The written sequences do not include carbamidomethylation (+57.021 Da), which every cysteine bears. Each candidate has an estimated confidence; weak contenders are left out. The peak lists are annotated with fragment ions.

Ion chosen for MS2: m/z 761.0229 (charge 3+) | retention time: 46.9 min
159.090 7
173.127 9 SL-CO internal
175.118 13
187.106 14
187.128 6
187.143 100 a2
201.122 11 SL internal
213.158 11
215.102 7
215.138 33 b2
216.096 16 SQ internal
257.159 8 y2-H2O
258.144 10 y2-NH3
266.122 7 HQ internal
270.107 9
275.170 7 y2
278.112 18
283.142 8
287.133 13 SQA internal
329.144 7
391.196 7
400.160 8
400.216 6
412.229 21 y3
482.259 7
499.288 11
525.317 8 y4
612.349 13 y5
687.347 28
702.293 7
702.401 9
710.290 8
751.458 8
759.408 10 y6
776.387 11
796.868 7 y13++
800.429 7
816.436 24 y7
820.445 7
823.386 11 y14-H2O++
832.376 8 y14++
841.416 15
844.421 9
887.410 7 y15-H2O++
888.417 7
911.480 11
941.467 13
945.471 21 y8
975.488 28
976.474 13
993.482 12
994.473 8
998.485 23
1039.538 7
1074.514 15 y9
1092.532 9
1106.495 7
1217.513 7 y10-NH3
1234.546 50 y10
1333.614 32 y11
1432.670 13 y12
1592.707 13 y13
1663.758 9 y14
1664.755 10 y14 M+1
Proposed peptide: TLTSSQACVVCEEGFSLHQK [0.99]
Modified residues: only the fixed ones; Elemental formula: C95H153N27O34S2; Calculated monoisotopic mass: 2280.0515 Da; Precursor error: -2.0 ppm; Backbone bonds with an ion: 14 of 19; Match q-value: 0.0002; Protein: Furin (FURIN, P09958); Residues: 589-608; Order not shown by the fragments: T1-L2, T3-Q6, Q19-K20

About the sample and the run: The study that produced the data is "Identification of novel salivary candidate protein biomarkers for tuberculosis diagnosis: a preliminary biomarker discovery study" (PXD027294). Taxonomy: Homo sapiens. For digestion, trypsin was used. Instrument = Q Exactive; fragmentation = HCD.